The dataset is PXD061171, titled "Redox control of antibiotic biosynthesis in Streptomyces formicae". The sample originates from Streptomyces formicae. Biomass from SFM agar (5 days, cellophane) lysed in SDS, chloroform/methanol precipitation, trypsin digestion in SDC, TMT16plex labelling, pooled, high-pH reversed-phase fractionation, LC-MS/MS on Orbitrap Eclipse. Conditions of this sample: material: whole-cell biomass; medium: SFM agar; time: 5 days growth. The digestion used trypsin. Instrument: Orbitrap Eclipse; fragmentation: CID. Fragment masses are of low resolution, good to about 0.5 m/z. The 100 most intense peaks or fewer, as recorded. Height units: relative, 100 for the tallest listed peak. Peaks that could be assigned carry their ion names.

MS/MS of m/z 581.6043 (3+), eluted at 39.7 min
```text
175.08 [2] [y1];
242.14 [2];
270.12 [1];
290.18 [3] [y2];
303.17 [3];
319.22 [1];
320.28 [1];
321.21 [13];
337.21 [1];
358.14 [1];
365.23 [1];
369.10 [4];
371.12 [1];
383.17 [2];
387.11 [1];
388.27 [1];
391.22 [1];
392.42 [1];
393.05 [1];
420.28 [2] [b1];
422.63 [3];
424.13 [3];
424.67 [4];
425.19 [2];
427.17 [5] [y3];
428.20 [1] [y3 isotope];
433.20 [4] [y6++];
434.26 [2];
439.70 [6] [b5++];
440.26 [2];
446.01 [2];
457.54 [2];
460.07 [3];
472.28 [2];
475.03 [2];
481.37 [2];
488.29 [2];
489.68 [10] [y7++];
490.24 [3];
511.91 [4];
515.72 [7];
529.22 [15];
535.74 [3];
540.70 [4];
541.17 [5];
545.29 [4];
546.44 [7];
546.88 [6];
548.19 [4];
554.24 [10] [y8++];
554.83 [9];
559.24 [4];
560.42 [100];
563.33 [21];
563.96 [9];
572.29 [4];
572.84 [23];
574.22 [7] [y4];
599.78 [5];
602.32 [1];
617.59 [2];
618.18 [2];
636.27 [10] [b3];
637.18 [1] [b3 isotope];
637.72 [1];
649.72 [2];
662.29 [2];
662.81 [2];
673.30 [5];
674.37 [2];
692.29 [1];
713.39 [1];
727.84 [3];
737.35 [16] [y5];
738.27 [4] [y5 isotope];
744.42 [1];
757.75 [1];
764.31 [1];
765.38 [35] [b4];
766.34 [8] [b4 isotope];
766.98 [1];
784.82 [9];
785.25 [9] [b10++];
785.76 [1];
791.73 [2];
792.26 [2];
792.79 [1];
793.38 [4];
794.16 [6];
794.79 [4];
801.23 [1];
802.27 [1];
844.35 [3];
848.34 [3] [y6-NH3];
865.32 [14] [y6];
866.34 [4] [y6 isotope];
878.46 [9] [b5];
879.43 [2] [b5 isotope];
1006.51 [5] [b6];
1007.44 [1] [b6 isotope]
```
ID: (+304.21)-DSEEIQYM(+15.99)HDR
P(correct): 99%
Other contenders: none
Chemical formula: C66[13C]7H112N18[15N]2O27S; Precursor error: +0.5 ppm; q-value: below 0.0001; Order not fixed by the main ion series: S2-E3